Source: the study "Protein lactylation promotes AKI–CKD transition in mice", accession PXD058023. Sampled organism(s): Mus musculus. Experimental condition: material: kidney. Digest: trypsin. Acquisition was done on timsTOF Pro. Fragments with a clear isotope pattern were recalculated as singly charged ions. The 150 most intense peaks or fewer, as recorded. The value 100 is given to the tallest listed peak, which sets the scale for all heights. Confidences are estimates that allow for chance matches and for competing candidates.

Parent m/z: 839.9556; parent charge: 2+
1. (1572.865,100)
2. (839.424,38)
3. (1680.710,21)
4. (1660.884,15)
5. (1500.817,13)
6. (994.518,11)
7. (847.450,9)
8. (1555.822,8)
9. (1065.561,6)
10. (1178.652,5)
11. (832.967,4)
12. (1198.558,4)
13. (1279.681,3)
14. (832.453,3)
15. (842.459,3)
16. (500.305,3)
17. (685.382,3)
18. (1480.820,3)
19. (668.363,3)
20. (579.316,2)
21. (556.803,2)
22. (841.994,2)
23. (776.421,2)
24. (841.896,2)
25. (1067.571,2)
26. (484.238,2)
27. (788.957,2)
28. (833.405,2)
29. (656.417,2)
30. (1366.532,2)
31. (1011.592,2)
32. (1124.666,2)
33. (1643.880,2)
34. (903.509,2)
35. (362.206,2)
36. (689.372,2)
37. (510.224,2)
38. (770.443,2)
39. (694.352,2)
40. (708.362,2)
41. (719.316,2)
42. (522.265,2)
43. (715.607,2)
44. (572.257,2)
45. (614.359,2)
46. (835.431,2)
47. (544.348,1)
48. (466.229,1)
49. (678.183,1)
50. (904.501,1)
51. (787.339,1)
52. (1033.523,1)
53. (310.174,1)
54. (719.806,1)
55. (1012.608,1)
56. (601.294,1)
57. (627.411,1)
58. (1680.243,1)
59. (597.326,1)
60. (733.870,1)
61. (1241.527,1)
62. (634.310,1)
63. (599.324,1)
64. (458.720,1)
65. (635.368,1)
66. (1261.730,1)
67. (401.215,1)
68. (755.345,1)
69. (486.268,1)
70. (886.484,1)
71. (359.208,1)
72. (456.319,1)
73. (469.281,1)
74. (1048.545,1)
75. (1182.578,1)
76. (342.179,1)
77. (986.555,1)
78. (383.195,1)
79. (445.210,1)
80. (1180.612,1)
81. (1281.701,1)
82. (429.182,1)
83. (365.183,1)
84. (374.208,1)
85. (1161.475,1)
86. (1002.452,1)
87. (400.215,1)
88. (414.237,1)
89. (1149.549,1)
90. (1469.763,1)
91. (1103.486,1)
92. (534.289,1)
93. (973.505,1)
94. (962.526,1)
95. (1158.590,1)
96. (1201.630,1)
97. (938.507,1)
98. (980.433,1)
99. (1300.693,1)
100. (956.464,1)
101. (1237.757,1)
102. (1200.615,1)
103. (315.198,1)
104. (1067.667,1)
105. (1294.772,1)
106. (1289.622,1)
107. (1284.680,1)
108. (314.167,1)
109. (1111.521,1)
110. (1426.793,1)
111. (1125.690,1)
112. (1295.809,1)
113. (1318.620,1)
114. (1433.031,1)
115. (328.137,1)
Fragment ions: 362.21 = y3 +TNK | 689.37 = y6 +VDL | 776.42 = y7 +S | 847.45 = y8 +A | 994.52 = y9 +F | 1065.56 = y10 +A | 1178.65 = y11 +L | 1279.68 = y12 +T | 400.22 = b3 +QGK(+86.04) | 614.36 = b5 +TL | 685.38 = b6 +A | 832.45 = b7 +F | 903.51 = b8 +A | 1048.55 = y10-17 | 383.20 = b3-17 | 484.24 = b4-17 | 597.33 = b5-17 | 668.36 = b6-17 | 886.48 = b8-17 | 973.51 = b9-17 | 1300.69 = b12-17
Top hit: QGK(+86.04)TLAFASVDLTNK - highly likely
Modifications: hydroxyisobutyrylation on K3; Error: +1.7 ppm; Backbone bonds with an ion: 8 of 14; Protein match: Acyl-coenzyme A thioesterase 13 (Acot13, Q9CQR4); Neutral mass: 1677.897 Da